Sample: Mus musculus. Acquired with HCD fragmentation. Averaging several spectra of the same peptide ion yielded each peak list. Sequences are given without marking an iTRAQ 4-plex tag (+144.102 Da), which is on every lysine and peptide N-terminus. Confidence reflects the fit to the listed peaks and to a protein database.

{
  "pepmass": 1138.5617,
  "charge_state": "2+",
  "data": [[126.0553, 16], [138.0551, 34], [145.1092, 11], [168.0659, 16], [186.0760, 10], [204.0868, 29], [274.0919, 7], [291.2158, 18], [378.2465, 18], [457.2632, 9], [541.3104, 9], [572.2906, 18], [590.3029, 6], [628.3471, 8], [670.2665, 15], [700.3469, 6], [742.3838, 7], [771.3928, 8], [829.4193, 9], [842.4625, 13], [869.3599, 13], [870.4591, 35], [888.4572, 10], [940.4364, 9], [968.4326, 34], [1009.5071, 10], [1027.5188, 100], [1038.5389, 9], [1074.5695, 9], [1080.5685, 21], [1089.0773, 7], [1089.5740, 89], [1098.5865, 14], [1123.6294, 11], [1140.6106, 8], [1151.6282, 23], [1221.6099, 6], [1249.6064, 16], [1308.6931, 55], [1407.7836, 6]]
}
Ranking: {"RS[Phospho]SDQAVPAIPTSNSYSK": 0.50, "RSS[Phospho]DQAVPAIPTSNSYSK": 0.45}
These differ only in where the modification sits.
Interpreted peaks (top candidate): 145.1092 is tag ion, 291.2158 is y1, 378.2465 is y2, 457.2632 is b3-H3PO4, 541.3104 is y3, 572.2906 is b4-H3PO4, 628.3471 is y4, 670.2665 is b4, 700.3469 is b5-H3PO4, 742.3838 is y5, 771.3928 is b6-H3PO4, 829.4193 is y6, 869.3599 is b6, 870.4591 is b7-H3PO4, 940.4364 is a7, 968.4326 is b7, 1009.5071 is y8-H2O, 1027.5188 is y8, 1038.5389 is b9-H3PO4, 1089.5740 is prec-H3PO4^2, 1140.6106 is y9, 1151.6282 is b10-H3PO4, 1221.6099 is a10, 1249.6064 is b10, 1308.6931 is y11